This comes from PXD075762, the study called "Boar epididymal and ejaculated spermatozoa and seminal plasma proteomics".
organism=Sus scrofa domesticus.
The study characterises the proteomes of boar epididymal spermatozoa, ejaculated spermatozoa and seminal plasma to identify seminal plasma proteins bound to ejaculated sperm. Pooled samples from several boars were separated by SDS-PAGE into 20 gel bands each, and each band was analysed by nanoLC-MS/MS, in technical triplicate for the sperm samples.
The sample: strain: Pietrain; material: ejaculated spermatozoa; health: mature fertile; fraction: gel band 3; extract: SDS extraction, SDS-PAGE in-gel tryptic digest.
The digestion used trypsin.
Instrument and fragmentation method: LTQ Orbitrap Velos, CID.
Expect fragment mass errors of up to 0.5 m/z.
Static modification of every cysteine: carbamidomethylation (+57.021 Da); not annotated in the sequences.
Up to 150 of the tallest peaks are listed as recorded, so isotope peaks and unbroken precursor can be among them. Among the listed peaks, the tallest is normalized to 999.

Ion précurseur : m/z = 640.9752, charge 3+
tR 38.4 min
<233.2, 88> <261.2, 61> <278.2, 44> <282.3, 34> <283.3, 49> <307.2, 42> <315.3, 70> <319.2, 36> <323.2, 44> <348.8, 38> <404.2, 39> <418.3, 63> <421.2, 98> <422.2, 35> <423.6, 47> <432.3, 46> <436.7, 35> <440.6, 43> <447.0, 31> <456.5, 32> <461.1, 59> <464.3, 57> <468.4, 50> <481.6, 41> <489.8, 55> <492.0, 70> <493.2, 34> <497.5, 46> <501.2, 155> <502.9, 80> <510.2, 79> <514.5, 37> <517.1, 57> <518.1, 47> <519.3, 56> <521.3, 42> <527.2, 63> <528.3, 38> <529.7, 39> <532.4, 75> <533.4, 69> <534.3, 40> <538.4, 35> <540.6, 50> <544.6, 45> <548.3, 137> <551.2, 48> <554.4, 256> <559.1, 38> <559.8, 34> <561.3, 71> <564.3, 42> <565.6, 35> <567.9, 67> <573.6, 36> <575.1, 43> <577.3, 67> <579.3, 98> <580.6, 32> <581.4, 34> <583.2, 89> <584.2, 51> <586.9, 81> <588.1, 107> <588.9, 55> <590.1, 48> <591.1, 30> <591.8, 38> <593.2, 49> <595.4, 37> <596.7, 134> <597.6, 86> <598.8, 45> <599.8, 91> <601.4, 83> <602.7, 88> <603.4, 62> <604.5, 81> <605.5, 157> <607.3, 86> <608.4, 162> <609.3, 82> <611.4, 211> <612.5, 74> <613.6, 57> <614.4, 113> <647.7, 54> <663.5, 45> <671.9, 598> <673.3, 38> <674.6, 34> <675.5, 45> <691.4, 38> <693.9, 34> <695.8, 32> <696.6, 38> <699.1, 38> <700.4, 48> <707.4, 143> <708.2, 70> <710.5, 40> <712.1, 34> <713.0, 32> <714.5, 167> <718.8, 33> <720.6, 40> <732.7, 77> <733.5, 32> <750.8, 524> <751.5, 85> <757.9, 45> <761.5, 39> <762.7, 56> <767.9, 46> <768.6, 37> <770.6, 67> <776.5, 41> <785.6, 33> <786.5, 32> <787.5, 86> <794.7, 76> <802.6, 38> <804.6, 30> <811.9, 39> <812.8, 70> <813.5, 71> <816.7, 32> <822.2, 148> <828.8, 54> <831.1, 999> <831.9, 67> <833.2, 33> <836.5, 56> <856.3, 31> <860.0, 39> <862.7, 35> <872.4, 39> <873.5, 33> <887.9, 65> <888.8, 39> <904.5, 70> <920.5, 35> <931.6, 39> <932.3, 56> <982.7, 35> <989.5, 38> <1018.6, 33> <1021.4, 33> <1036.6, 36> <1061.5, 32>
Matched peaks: 307.2 is y2 | 532.4 is y4 | 700.4 is y6 | 787.5 is y7 | 671.9 is y12^2 | 707.4 is y13^2 | 750.8 is y14^2 | 501.2 is y14^3 | 831.1 is y15^2 | 554.4 is y15^3 | 261.2 is b2 | 421.2 is b3 | 579.3 is b5 | 614.4 is y11-H2O^2 | 233.2 is a2 | 611.4 is b11^2 or y5-H2O | 422.2 is b3 iso1
Ranking:
1. LFCSAPGKWSSAPPQCK (99%)
Elemental formula: C85H129N23O24S2 | Precursor mass error: +0.8 ppm | Cleavages seen: 8 of 16 | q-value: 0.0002 | Measured neutral mass: 1919.904 Da